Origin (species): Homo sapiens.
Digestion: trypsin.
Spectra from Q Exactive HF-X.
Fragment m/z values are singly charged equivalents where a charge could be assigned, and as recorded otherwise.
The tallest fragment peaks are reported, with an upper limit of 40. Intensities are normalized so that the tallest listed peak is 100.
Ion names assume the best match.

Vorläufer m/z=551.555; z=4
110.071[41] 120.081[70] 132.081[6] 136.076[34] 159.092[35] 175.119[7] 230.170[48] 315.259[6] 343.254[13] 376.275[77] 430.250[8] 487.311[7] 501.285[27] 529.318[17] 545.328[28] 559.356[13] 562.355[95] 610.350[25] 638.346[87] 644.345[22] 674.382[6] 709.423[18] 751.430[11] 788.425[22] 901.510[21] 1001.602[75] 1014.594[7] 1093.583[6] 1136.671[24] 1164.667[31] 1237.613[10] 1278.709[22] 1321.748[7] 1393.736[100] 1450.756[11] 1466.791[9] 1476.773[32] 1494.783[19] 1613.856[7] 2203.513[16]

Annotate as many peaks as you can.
{"120.081": "imm F", "136.076": "imm Y", "159.092": "imm W", "230.170": "intact tag", "315.259": "a1", "343.254": "b1", "376.275": "y1", "529.318": "b3", "545.328": "y2-NH3", "562.355": "y2", "644.345": "b4", "709.423": "y3", "1001.602": "b5", "1136.671": "a6", "1164.667": "b6", "1278.709": "b7", "1393.736": "b8", "1466.791": "a9", "1476.773": "b9-H2O", "1494.783": "b9"}

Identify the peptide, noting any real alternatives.
(+229.16)-IADDK(+229.16)YNDTFWK(+229.16)
Confidence: 0.99
Close rivals: none

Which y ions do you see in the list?
y1, y2 and y3.